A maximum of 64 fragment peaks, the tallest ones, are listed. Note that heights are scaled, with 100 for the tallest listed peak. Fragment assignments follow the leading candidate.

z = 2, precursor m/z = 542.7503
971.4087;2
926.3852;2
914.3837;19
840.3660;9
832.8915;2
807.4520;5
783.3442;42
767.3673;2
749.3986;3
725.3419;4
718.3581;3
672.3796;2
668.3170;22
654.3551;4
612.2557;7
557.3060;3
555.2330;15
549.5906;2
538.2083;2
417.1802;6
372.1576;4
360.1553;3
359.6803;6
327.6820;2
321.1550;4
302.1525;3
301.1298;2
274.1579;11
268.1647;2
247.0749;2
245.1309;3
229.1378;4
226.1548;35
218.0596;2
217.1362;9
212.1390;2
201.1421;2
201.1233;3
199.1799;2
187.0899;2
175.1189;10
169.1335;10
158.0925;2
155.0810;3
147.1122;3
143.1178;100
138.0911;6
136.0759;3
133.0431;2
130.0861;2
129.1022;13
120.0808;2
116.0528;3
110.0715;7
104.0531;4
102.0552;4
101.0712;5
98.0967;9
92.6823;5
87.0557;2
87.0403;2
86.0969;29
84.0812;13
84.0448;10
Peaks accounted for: 175.1189 -> y1 +R, 555.2330 -> y4 +GC[Carbamidomethyl]Y, 668.3170 -> y5 +L, 783.3442 -> y6 +D, 914.3837 -> y7 +M, 302.1525 -> b2 +[Carbamidomethyl]-LM, 417.1802 -> b3 +D, 158.0925 -> y1-NH3, 321.1550 -> y2-NH3, 538.2083 -> y4-NH3, 143.1178 -> a1, 274.1579 -> a2, 218.0596 -> internal GC[Carbamidomethyl], 247.0749 -> internal MD, 360.1553 -> internal MDL, 86.0969 -> immonium L/I, 104.0531 -> immonium M, 133.0431 -> immonium C(cam), 136.0759 -> immonium Y
Hits:
1. [Carbamidomethyl]-LMDLGC[Carbamidomethyl]YR | 70%

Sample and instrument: The sample: method: data-dependent acquisition. Proteins were proteolysed with trypsin. Frag. method: HCD.